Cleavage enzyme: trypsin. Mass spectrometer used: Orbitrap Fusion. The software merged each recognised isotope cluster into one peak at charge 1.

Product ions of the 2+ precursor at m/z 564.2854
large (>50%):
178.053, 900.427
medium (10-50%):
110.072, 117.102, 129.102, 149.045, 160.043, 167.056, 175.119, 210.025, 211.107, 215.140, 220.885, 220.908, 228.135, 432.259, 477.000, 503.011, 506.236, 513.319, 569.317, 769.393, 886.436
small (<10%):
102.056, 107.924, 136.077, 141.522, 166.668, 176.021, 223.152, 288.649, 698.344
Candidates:
- VQMAEHSGLR, probability 99%
PTMs: none
Mass error: +0.8 ppm
Intensity explained: 41%
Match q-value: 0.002
Residues whose order the peaks leave open: V1-Q2, A4-E5, S7-L9
Peak annotations: 102.056 [imm. E]; 110.072 [imm. H]; 175.119 [y1]; 211.107 [b2-NH3]; 228.135 [b2]; 432.259 [y4]; 506.236 [y9-NH3++]; 569.317 [y5]; 769.393 [y7]; 900.427 [y8]